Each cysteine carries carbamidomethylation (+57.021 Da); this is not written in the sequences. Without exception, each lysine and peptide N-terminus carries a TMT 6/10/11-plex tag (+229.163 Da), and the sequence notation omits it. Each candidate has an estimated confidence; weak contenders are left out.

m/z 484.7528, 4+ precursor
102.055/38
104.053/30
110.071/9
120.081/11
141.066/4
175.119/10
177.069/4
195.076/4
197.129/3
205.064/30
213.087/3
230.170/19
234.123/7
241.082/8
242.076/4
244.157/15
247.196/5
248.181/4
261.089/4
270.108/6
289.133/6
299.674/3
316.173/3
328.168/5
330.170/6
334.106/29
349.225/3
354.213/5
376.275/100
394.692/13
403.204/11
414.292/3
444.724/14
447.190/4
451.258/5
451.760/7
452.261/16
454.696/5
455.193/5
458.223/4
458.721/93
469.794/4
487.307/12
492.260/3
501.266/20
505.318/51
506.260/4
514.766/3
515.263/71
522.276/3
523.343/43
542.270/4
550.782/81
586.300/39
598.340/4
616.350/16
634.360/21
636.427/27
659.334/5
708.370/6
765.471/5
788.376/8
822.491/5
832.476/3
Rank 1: EYHEQLAAMEEK
ID confidence: 99%
Chemical formula: C79[13C]8H136N18[15N]2O27S | Precursor error: +0.4 ppm | Cleavages seen: 10 of 11 | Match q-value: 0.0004
Labelled peaks:
102.055  imm E
104.053  imm M
110.071  imm H
230.170  whole tag
244.157  y2-18^2
261.089  internal-ME
330.170  b3^2
376.275  y1
394.692  b4^2
458.721  b5^2
487.307  y2-18
505.318  y2
506.260  b6-18^2
515.263  b6^2
522.276  b2
542.270  b7-17^2
550.782  b7^2
586.300  b8^2
616.350  y3-18
634.360  y3
659.334  b3
788.376  b4

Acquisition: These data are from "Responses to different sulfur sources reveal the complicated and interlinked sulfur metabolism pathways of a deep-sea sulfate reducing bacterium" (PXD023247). The sample analysed here came from Oceanidesulfovibrio marinus. Conditions of this sample: run type: fraction series; strain: CS1; material: cells. Proteolytic enzyme: trypsin. Fragmentation by HCD; spectra measured on Q Exactive Plus.